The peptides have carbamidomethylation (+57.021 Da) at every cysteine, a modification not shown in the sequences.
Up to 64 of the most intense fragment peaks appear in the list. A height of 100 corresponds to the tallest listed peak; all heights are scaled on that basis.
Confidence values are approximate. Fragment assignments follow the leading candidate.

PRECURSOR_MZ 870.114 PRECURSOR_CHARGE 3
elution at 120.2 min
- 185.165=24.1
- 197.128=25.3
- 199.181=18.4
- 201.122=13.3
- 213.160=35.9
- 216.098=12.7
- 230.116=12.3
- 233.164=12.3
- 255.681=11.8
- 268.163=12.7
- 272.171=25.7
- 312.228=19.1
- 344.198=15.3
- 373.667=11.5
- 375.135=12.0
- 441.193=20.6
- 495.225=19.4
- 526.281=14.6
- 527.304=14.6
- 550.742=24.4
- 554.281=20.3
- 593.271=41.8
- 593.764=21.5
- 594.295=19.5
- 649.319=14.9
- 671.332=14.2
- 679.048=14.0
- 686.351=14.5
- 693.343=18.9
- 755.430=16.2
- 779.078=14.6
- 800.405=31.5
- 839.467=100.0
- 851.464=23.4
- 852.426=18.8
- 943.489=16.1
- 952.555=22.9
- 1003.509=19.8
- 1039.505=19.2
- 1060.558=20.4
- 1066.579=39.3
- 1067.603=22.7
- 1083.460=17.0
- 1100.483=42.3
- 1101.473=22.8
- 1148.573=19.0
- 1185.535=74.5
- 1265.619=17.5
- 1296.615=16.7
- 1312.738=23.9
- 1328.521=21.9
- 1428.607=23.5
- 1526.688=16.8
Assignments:
* 839.467 = y7
* 952.555 = y8
* 1066.579 = y9
* 1312.738 = y11
* 201.122 = b2
* 1100.483 = b10
* 1296.615 = b12
* 1083.460 = b10-17
* 344.198 = internal-PVF
* 495.225 = internal-PYYA
* 594.295 = internal-PYYAV
What it could be:
1. VTIEDQNDNAPVFVNLPYYAVVK (confidence 0.90)
PTMs: none
Molecular formula: C120H182N28O37
Theoretical neutral mass: 2607.3221 Da
Matched intensity: 28%
Bonds covered: 6 of 22
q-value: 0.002
Precursor neutral mass: 2607.320 Da
Stretches of unproven order: V1-T2, I3-A10, P11-V12, F13-V14, P17-K23

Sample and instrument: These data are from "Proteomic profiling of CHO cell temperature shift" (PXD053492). Organism of origin: Cricetulus griseus. Conditions of this sample: strain: CHO-K1 (monoclonal antibody producing); material: cells; medium: SFM-II; treatment: 37 °C (no shift). The digestion used trypsin. The spectra come from Orbitrap Eclipse, and fragmentation was by HCD.